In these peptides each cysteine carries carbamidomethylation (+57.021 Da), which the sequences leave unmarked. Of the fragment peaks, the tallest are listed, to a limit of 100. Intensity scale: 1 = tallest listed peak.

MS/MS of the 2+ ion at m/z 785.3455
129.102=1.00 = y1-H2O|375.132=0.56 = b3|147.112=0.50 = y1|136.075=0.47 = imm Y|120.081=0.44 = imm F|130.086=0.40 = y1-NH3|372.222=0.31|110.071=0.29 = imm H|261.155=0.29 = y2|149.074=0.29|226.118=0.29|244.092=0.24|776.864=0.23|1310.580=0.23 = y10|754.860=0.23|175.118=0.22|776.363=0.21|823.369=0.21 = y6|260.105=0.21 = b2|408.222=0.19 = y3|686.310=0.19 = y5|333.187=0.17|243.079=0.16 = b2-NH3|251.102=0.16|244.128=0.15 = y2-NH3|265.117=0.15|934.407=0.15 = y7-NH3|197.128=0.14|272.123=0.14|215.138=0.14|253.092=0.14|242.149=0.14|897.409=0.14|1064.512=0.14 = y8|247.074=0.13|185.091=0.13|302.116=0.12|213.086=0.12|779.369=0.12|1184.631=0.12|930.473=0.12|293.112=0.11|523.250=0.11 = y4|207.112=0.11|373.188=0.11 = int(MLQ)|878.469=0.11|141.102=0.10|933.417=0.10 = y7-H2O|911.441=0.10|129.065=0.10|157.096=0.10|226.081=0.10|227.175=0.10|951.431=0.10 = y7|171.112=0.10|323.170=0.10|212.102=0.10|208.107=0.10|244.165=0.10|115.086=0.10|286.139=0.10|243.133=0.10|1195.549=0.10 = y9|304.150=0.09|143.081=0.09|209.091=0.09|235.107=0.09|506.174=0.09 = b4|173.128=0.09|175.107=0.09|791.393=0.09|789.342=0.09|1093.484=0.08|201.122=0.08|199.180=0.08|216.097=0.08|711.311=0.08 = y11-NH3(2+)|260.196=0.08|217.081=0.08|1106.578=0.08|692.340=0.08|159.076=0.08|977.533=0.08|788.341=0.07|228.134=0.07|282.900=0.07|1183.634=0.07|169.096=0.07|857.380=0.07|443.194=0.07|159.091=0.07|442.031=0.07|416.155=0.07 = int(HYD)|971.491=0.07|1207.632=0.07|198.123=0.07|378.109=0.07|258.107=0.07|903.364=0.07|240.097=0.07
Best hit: MQDMLQHYDFNK
Certainty: 0.99
Runners-up: none
Formula: C68H100N18O21S2
Error: +0.8 ppm
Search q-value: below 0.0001
Species: Sparus aurata
Neutral mass: 1568.676 Da
Order not shown by the fragments: M1-Q2

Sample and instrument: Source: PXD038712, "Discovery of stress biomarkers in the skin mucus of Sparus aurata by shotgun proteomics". Sample origin: Sparus aurata. Protease for the digest: trypsin. What were the spectra measured on? Q Exactive.